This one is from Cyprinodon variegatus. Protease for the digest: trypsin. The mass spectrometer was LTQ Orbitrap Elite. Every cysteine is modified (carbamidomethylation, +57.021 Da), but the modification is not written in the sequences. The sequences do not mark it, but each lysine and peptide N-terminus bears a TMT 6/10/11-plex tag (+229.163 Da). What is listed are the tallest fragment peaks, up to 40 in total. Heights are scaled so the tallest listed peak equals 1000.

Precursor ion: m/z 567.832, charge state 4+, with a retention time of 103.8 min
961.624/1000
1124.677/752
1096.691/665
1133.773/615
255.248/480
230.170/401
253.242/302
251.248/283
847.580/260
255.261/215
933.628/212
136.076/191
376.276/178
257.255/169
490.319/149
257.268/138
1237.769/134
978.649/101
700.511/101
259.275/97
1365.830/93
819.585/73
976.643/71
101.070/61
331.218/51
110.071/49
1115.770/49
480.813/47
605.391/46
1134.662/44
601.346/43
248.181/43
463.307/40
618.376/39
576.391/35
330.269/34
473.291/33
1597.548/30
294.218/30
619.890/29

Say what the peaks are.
{"376.276": "y1 +K", "490.319": "y2 +N", "618.376": "y3 +Q", "294.218": "b1 2+ +K", "700.511": "b2 +L", "847.580": "b3 +F", "961.624": "b4 +N", "1124.677": "b5 +Y", "1237.769": "b6 +I", "1365.830": "b7 +Q", "473.291": "y2-NH3", "601.346": "y3-NH3", "819.585": "a3", "933.628": "a4", "1096.691": "a5", "1134.662": "prec 2+", "101.070": "Q immonium", "136.076": "Y immonium", "230.170": "tag ion"}

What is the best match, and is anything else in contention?
KLFNYIQGNNQNK [0.99]